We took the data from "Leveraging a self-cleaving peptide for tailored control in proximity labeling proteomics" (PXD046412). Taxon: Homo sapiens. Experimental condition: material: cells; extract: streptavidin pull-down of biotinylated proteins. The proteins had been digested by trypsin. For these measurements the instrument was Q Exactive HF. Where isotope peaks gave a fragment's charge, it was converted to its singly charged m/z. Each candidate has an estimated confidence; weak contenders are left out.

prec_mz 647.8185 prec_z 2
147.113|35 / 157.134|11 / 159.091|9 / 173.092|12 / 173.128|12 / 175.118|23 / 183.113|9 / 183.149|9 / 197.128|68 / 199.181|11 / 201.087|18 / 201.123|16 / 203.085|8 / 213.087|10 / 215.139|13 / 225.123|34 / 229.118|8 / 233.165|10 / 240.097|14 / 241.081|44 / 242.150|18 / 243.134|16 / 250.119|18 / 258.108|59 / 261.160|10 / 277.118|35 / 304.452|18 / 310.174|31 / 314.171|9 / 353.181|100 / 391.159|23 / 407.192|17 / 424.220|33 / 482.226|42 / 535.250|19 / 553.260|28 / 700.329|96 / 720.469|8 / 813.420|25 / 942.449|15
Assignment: [-17.0265]-QLQEIFENYK (99%)
PTMs: cyclisation to pyroglutamate on the N-terminus | Matched intensity: 75% | Bond coverage: 8 of 9 | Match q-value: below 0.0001 | Protein: Nucleoprotein TPR (TPR, P12270) | Protein positions: 674-683
Annotation:
147.113|35 <y1> / 157.134|11 <n/a> / 159.091|9 <n/a> / 173.092|12 <n/a> / 173.128|12 <n/a> / 175.118|23 <n/a> / 183.113|9 <n/a> / 183.149|9 <n/a> / 197.128|68 <a2> / 199.181|11 <n/a> / 201.087|18 <n/a> / 201.123|16 <n/a> / 203.085|8 <n/a> / 213.087|10 <n/a> / 215.139|13 <internal-EI-CO> / 225.123|34 <b2> / 229.118|8 <n/a> / 233.165|10 <internal-IF-CO> / 240.097|14 <internal-QE-H2O> / 241.081|44 <n/a> / 242.150|18 <internal-LQ> / 243.134|16 <internal-EI> / 250.119|18 <n/a> / 258.108|59 <internal-QE> / 261.160|10 <internal-IF> / 277.118|35 <internal-FE> / 304.452|18 <n/a> / 310.174|31 <y2> / 314.171|9 <n/a> / 353.181|100 <b3> / 391.159|23 <internal-FEN> / 407.192|17 <y3-NH3> / 424.220|33 <y3> / 482.226|42 <b4> / 535.250|19 <y4-H2O> / 553.260|28 <y4> / 700.329|96 <y5> / 720.469|8 <n/a> / 813.420|25 <y6> / 942.449|15 <y7>